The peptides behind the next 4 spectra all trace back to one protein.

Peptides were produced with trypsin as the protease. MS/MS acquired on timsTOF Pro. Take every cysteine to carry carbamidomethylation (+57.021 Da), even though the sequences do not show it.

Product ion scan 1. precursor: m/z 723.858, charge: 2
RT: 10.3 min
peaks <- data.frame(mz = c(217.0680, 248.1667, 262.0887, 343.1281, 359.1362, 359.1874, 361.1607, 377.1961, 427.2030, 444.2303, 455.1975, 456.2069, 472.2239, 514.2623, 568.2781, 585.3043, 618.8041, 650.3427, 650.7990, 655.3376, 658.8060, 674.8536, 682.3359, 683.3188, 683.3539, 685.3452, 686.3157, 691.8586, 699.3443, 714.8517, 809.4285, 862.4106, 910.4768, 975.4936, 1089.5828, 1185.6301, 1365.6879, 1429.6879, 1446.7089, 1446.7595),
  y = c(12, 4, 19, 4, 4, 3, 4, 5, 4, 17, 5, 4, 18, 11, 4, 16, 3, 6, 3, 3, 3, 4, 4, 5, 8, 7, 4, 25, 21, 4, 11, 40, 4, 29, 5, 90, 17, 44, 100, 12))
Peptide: M[Oxidation]NPIIYNAHETK
ID confidence: high, 99%
Other contenders: nothing close
Fragment assignments: 262.09 = b2, 359.14 = b3, 359.19 = y3-H2O, 377.20 = y3, 444.23 = a4, 455.20 = b4-NH3, 472.22 = b4, 514.26 = y4, 568.28 = b5-NH3, 585.30 = b5, 650.34 = y11^2, 650.80 = b11^2, 691.86 = precursor-CH4SO^2, 699.34 = y6, 714.85 = precursor-H2O^2, 862.41 = b7, 975.49 = y8, 1185.63 = y10, 1446.71 = precursor

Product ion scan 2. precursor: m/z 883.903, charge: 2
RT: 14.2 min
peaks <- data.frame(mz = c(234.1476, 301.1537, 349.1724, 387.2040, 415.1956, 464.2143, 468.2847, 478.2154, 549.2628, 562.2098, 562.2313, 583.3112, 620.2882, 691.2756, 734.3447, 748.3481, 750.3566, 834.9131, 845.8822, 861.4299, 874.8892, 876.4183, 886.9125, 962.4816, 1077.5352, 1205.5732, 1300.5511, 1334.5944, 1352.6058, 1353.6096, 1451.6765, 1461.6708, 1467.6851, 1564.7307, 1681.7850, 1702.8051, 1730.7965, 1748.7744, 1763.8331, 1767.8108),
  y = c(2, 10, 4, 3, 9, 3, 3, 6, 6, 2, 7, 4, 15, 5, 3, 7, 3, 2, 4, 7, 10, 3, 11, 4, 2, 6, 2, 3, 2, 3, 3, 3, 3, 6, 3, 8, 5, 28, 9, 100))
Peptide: SNNVM[Oxidation]ENTLQAAEDSK
ID confidence: high, 99%
Other contenders: nothing close
Fragment assignments: 234.15 = y2, 349.17 = y3, 415.20 = b4, 478.22 = y4, 562.23 = b5, 620.29 = y6, 691.28 = b6, 748.35 = y7, 861.43 = y8, 874.89 = precursor-H2O^2, 962.48 = y9, 1205.57 = y11, 1334.59 = y12-H2O, 1352.61 = y12, 1353.61 = y12 M+1, 1451.68 = y13

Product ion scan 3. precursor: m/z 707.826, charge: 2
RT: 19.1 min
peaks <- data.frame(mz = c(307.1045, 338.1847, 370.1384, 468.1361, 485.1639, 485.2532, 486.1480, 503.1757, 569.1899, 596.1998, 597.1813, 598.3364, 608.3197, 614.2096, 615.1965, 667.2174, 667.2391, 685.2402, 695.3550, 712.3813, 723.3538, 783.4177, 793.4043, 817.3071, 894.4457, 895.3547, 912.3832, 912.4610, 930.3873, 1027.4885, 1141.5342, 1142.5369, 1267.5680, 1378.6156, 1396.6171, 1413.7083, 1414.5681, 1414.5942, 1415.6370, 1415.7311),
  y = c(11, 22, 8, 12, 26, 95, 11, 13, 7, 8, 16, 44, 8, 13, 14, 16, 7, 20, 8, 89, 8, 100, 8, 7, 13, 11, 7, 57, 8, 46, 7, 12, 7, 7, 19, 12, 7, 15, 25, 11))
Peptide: EGSNDEANIFYR
ID confidence: fairly high, 90%
Other contenders: nothing close
Fragment assignments: 338.18 = y2, 370.14 = b4-H2O, 485.16 = b5-H2O, 485.25 = y3, 486.15 = b5-NH3, 503.18 = b5, 598.34 = y4, 614.21 = b6-H2O, 615.20 = b6-NH3, 685.24 = b7-H2O, 695.36 = y5-NH3, 712.38 = y5, 783.42 = y6, 817.31 = b8, 894.45 = y7-H2O, 912.46 = y7, 930.39 = b9, 1027.49 = y8, 1141.53 = y9, 1267.57 = y11-H2O

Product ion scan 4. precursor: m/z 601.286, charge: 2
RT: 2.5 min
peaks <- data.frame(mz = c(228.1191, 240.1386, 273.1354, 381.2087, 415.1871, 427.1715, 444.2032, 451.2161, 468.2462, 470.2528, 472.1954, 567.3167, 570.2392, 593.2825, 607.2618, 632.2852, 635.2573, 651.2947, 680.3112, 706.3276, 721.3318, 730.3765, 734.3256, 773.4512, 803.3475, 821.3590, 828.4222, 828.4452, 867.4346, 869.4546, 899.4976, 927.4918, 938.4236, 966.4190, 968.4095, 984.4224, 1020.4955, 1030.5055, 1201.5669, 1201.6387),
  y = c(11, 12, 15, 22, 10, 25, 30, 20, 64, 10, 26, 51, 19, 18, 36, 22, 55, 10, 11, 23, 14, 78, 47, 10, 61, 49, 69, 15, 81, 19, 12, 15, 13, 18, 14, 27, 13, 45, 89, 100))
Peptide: GNYHYVSYAK
ID confidence: high, 99%
Other contenders: nothing close
Fragment assignments: 381.21 = y3, 444.20 = a4, 451.22 = y4-NH3, 468.25 = y4, 472.20 = b4, 567.32 = y5, 607.26 = a5, 635.26 = b5, 706.33 = a6, 730.38 = y6, 734.33 = b6, 803.35 = b7-H2O, 821.36 = b7, 867.43 = y7, 966.42 = b8-H2O, 984.42 = b8, 1030.51 = y8, 1201.57 = precursor

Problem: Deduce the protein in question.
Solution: Rhoptry neck protein 2 (PBANKA_1315700, A0A509APP0).